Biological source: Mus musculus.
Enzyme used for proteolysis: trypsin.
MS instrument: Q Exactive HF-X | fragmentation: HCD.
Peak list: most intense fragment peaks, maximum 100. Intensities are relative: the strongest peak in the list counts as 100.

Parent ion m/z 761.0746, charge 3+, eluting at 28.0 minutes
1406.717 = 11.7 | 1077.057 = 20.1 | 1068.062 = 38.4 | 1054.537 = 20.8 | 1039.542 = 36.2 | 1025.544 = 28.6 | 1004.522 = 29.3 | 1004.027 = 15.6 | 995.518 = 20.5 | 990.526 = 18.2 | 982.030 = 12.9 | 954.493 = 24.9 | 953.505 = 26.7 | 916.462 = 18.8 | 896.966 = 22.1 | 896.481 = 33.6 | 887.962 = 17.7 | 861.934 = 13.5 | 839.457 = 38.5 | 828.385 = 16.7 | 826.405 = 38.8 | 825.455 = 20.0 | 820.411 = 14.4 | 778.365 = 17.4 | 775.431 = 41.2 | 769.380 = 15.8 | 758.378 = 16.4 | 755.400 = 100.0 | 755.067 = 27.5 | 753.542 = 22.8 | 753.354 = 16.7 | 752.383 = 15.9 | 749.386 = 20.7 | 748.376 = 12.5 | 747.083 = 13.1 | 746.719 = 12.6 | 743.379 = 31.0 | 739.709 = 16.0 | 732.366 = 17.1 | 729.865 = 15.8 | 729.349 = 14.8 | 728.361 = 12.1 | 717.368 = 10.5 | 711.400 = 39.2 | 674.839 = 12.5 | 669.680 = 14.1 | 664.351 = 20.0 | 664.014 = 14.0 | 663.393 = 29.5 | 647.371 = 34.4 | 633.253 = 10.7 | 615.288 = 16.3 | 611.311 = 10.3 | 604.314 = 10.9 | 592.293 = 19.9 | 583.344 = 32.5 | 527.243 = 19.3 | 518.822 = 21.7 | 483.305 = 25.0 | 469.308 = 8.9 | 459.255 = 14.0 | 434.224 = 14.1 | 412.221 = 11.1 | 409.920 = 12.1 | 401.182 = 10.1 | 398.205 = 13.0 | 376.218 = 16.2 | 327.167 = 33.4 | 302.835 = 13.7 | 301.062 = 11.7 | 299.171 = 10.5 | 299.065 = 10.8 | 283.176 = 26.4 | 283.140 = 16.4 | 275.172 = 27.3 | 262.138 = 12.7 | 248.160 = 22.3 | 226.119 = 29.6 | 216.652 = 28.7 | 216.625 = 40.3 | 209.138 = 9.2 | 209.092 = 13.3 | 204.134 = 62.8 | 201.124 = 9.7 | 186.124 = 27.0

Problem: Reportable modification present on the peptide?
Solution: The answer is no.

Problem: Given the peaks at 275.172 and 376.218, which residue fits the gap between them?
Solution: The observed gap, 101.046, agrees with the residue mass of threonine (T), 101.048.

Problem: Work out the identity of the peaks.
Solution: y2 +GK = 204.134, y3 +A = 275.172, y4 +T = 376.218, y7 +QNN = 732.366, b8(2+) = 483.305, b9(2+) +A = 518.822, b10(2+) +E = 583.344, b11(2+) +Q = 647.371, b12(2+) +Q = 711.400, b13(2+) +Q = 775.431, b14(2+) +Q = 839.457, b15(2+) +N = 896.481, b16(2+) +N = 953.505, b17(2+) +T = 1004.027, b18(2+) +A = 1039.542, b19(2+) +G = 1068.062, y2-H2O = 186.124, y18-H2O(2+) = 1004.522, y19-NH3(2+) = 1054.537, b15-NH3(2+) = 887.962, b17-NH3(2+) = 995.518, parent-H2O(3+) = 755.067, parent-NH3(3+) = 755.400

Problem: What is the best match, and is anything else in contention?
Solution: RVRLQQALAEQQQQNNTAGK (99%)

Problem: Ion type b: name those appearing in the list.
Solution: b8, b9, b10, b11, b12, b13, b14, b15, b16, b17, b18 and b19.